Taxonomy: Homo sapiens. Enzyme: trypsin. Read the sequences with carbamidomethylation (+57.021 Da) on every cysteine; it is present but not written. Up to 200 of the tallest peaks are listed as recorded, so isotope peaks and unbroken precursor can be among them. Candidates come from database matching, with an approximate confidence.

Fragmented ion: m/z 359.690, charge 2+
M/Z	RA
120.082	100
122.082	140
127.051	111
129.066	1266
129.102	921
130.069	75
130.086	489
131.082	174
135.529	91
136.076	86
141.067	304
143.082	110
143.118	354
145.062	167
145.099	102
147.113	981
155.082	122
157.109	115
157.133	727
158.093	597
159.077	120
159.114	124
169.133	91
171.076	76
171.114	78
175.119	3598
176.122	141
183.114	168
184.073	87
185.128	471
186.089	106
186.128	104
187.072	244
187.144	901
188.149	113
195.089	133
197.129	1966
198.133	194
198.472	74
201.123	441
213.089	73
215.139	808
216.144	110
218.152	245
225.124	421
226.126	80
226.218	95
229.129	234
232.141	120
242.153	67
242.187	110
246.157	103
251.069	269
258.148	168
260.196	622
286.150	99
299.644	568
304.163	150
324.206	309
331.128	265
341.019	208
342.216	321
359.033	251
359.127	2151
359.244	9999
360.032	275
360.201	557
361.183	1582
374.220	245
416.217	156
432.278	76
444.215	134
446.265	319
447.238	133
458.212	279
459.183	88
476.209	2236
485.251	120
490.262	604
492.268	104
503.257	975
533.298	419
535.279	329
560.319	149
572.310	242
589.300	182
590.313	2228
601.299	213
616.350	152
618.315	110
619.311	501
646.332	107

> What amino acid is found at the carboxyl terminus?
Lysine, i.e. K.

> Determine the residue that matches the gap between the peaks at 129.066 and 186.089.
Gap: 57.023 | Match: glycine (G) | Residue mass: 57.021

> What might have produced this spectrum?
GAGSGELK, 0.98

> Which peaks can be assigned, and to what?
* 147.113 = y1
* 260.196 = y2
* 446.265 = y4
* 533.298 = y5
* 590.313 = y6
* 129.066 = b2
* 186.089 = b3
* 459.183 = b6
* 129.102 = y1-H2O
* 130.086 = y1-NH3
* 242.187 = y2-H2O
* 258.148 = y5-H2O++
* 572.310 = y6-H2O
* 158.093 = a3
* 130.069 = b2 isotope

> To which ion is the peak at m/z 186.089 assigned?
It is b3 at m/z 186.089: the first 3 residues (GAG), charge 1+.

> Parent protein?
Filamin-A (FLNA, P21333), residues 509 to 516; number of other genes with the same peptide: 1.

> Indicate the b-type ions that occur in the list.
b2, b3 and b6.

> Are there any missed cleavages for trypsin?
It has none.